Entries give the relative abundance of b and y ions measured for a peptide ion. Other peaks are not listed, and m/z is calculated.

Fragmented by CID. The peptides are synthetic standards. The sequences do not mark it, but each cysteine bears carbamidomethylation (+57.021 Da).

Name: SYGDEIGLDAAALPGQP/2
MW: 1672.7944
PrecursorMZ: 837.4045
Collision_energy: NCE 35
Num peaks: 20
398.2034 64 y4
511.2875 22 y5
552.1936 4 b5
582.3246 7 y6
653.3617 6 y7
665.2777 8 b6
722.2991 4 b7
724.3988 19 y8
950.4102 5 b9
952.5098 2 y10
1009.5313 10 y11
1021.4473 9 b10
1092.4844 16 b11
1122.6154 4 y12
1163.5215 29 b12
1251.6580 1 y13
1276.6056 100 b13
1373.6583 2 b14
1430.6798 2 b15
1558.7384 18 b16

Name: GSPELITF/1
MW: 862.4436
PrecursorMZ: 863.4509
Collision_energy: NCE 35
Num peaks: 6
371.1561 3 b4
484.2402 22 b5
493.3021 1 y4
597.3243 100 b6
698.3719 59 b7
719.3974 34 y6

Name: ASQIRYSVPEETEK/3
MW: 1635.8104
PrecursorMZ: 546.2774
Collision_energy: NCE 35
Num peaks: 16
366.6742 63 y6++
403.7114 6 b7++
416.2083 2 y7++
453.2456 42 b8++
506.2457 2 y4
556.3202 2 b5
619.3066 3 y10++
635.2883 2 y5
675.8486 7 y11++
719.3835 1 b6
732.3410 100 y6
739.8779 9 y12++
783.3939 1 y13++
806.4155 3 b7
831.4094 2 y7
905.4839 25 b8

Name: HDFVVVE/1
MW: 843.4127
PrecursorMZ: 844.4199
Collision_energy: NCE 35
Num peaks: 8
253.0931 5 b2
346.1973 3 y3
400.1616 12 b3
445.2657 3 y4
499.2299 39 b4
592.3341 4 y5
598.2984 88 b5
697.3668 100 b6

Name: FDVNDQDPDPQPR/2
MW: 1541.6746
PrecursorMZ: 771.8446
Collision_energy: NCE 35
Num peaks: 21
263.1026 3 b2
272.1717 14 y2
362.1711 3 b3
400.2303 1 y3
476.2140 4 b4
476.7278 1 y8++
497.2831 91 y4
591.2409 17 b5
612.3100 4 y5
640.7969 12 y11++
698.3104 2 y12++
709.3628 100 y6
719.2995 12 b6
824.3897 36 y7
834.3264 58 b7
952.4483 21 y8
1046.4061 43 b9
1067.4752 15 y9
1181.5182 16 y10
1271.5175 21 b11
1280.5865 1 y11

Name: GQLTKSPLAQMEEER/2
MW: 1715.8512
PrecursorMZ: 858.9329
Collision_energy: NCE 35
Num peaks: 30
299.1714 4 b3
304.1616 4 y2
400.2191 15 b4
433.2041 4 y3
528.3140 5 b5
551.7635 3 y9++
562.2467 5 y4
595.2795 2 y10++
615.3461 32 b6
659.3270 11 y11++
693.2872 11 y5
709.8508 16 y12++
712.3988 2 b7
766.3929 16 y13++
771.8771 1 b14++
821.3458 11 y6
825.4828 5 b8
830.4222 5 y14++
892.3829 12 y7
896.5200 4 b9
1005.4670 4 y8
1024.5786 4 b10
1102.5198 100 y9
1155.6190 3 b11
1189.5518 98 y10
1284.6616 3 b12
1317.6467 12 y11
1413.7042 4 b13
1418.6945 9 y12
1542.7468 4 b14